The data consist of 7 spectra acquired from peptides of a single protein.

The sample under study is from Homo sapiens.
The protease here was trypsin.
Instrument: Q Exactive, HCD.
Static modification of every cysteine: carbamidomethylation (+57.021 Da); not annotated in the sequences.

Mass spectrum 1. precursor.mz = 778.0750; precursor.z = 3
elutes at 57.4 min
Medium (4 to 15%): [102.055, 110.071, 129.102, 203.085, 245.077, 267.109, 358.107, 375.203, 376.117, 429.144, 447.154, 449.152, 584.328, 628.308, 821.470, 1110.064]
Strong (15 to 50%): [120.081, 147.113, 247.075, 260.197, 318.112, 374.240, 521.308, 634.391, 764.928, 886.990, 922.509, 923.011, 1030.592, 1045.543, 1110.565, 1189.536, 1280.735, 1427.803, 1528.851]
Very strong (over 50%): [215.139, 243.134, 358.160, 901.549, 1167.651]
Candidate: IEDMAMLTFLHEPAVLFNLK
Confidence in the match: very strong
Assignments: y1 (147.113) | y2 (260.197) | y3 (374.240) | y4 (521.308) | y5 (634.391) | y8 (901.549) | y9 (1030.592) | y10 (1167.651) | y10^2+ (584.328) | y11 (1280.735) | y12 (1427.803) | y13 (1528.851) | y13^2+ (764.928) | y14^2+ (821.470) | y15^2+ (886.990) | y16^2+ (922.509) | y18^2+ (1045.543) | y19^2+ (1110.064) | b2 (243.134) | b3 (358.160) | y1-H2O (129.102) | a2 (215.139) | int MA (203.085) | int ED (245.077) | int DM (247.075) | int HE (267.109) | int DMA (318.112) | int EDM-H2O (358.107) | int LFN (375.203) | int EDM (376.117) | int EDMA (447.154) | int DMAM (449.152) | Imm-E (102.055) | Imm-H (110.071) | Imm-F (120.081) | y16^2+ M+1 (923.011) | y19^2+ M+1 (1110.565)

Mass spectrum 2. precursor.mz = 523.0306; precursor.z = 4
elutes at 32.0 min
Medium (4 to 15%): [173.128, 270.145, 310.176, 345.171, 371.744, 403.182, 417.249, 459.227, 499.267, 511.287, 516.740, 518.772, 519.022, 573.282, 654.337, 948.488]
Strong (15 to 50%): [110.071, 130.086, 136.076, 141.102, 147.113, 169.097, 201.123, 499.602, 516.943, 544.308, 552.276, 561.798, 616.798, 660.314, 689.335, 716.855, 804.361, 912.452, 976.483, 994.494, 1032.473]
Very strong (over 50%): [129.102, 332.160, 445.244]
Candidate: KGTEKLLSSLDIDHNQYK
Confidence in the match: very strong
Assignments: y1 (147.113) | y2 (310.176) | y4 (552.276) | y5 (689.335) | y5^2+ (345.171) | y6 (804.361) | y7^2+ (459.227) | y8 (1032.473) | y8^2+ (516.740) | y9^2+ (573.282) | y10^2+ (616.798) | y11^2+ (660.314) | y12^2+ (716.855) | y17^3+ (654.337) | b5 (544.308) | y1-H2O (129.102) | y1-NH3 (130.086) | b2-NH3 (169.097) | b3-NH3 (270.145) | parent-NH3^4+ (518.772) | int LS-CO (173.128) | int LS (201.123) | int SSLD (403.182) | Imm-H (110.071) | Imm-Y (136.076) | parent-NH3^4+ M+1 (519.022)

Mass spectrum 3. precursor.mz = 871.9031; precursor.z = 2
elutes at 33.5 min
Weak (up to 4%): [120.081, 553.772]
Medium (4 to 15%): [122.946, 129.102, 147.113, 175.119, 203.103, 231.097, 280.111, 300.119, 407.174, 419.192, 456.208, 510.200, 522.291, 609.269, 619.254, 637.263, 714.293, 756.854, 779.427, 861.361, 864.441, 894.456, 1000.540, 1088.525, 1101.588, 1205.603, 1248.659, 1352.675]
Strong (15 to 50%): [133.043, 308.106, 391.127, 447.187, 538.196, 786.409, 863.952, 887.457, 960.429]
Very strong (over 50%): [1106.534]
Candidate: TECFVPDDKEEFVK
Confidence in the match: very strong
Assignments: y1 (147.113) | y4 (522.291) | y6 (779.427) | y7 (894.456) | y9 (1106.534) | y9^2+ (553.772) | y10 (1205.603) | y11 (1352.675) | y12^2+ (756.854) | b2 (231.097) | b3 (391.127) | b4 (538.196) | b5 (637.263) | y1-H2O (129.102) | y9-H2O (1088.525) | b5-H2O (619.254) | a2 (203.103) | a4 (510.200) | a5 (609.269) | int CF-CO (280.111) | int CF (308.106) | int CFV (407.174) | int PDDK (456.208) | int PDDKEE (714.293) | Imm-F (120.081) | Imm-C(cam) (133.043)

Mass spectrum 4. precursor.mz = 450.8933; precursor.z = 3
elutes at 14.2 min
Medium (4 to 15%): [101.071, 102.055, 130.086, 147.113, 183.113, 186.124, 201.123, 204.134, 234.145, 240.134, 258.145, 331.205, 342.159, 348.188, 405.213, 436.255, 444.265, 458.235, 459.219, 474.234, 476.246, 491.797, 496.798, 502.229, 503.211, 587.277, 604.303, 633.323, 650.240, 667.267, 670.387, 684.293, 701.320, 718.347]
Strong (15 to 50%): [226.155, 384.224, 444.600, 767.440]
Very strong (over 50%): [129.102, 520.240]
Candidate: KEFDINQQNSK
Confidence in the match: very strong
Assignments: y1 (147.113) | y2 (234.145) | y3 (348.188) | y4 (476.246) | y5 (604.303) | y6 (718.347) | b2 (258.145) | b3 (405.213) | b4 (520.240) | b5 (633.323) | y1-H2O (129.102) | y1-NH3 (130.086) | y4-H2O (458.235) | y4-NH3 (459.219) | y5-NH3 (587.277) | y6-NH3 (701.320) | b2-H2O (240.134) | b4-H2O (502.229) | b4-NH3 (503.211) | Imm-Q (101.071) | Imm-E (102.055)

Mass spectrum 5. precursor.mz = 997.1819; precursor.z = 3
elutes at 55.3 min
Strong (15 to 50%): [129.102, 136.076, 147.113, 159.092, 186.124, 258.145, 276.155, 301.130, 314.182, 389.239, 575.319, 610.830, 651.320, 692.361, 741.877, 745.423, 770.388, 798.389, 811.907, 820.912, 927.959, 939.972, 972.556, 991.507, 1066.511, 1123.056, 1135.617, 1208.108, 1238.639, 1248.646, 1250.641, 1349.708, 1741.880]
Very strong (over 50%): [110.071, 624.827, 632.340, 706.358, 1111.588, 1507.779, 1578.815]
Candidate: GKQEAHFSLIHYAGTVDYNILGWLEK
Confidence in the match: very strong
Assignments: y1 (147.113) | y2 (276.155) | y3 (389.239) | y4 (575.319) | y5 (632.340) | y6 (745.423) | y8 (972.556) | y9 (1135.617) | y10 (1250.641) | y11 (1349.708) | y13 (1507.779) | y14 (1578.815) | y15 (1741.880) | y16^2+ (939.972) | y21^2+ (1238.639) | b2 (186.124) | b3 (314.182) | b6 (651.320) | b7 (798.389) | b10 (1111.588) | b11 (1248.646) | b11^2+ (624.827) | b12^2+ (706.358) | b13^2+ (741.877) | b14^2+ (770.388) | b15^2+ (820.912) | b17^2+ (927.959) | b19^2+ (1066.511) | b20^2+ (1123.056) | b22^2+ (1208.108) | y1-H2O (129.102) | y2-H2O (258.145) | b15-H2O^2+ (811.907) | parent-NH3^3+ (991.507) | int HY (301.130) | Imm-H (110.071) | Imm-Y (136.076) | Imm-W (159.092)

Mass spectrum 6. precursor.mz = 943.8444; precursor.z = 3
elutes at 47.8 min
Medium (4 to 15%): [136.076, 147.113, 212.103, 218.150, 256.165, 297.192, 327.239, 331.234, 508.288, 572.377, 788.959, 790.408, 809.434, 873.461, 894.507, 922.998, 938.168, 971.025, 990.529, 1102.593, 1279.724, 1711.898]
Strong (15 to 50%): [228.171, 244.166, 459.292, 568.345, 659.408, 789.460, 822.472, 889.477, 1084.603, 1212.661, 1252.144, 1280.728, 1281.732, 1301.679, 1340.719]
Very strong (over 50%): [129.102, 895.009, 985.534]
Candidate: VKVGNEYVTKGQSVQQVYYSIGALAK
Confidence in the match: very strong
Assignments: y1 (147.113) | y2 (218.150) | y3 (331.234) | y5 (459.292) | y6 (572.377) | y7 (659.408) | y8 (822.472) | y9 (985.534) | y10 (1084.603) | y11 (1212.661) | y12 (1340.719) | y16 (1711.898) | y18^2+ (971.025) | y23^2+ (1252.144) | y24^2+ (1301.679) | b2 (228.171) | b3 (327.239) | b7 (790.408) | b8 (889.477) | b9 (990.529) | b15^2+ (809.434) | b16^2+ (873.461) | b17^2+ (922.998) | y1-H2O (129.102) | parent-NH3^3+ (938.168) | int ALA (256.165) | Imm-Y (136.076)

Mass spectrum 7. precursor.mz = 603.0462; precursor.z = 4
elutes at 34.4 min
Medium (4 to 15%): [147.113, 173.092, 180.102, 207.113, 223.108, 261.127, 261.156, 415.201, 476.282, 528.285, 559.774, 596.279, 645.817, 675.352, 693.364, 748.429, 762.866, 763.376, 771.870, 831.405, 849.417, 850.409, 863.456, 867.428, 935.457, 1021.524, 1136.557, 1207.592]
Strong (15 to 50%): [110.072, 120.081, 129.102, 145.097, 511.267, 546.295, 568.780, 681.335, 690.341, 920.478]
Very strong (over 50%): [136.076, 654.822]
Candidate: LM(ox)ATLFSSYATADTGDSGKSKGGK
Confidence in the match: very strong
Assignments: y1 (147.113) | y3 (261.156) | y5 (476.282) | y8 (748.429) | y9 (863.456) | y10 (920.478) | y11 (1021.524) | y11^2+ (511.267) | y12 (1136.557) | y12^2+ (568.780) | y13 (1207.592) | y14^2+ (654.822) | y15^2+ (690.341) | y16^2+ (771.870) | b2 (261.127) | b5 (546.295) | b6 (693.364) | b8 (867.428) | y1-H2O (129.102) | y12-H2O^2+ (559.774) | y14-H2O^2+ (645.817) | y15-H2O^2+ (681.335) | y16-H2O^2+ (762.866) | b4-H2O (415.201) | b5-H2O (528.285) | b6-H2O (675.352) | b8-H2O (849.417) | int AT-CO (145.097) | int AT (173.092) | Imm-F (120.081) | Imm-Y (136.076)

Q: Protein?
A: Myosin-6 (MYH6, P13533).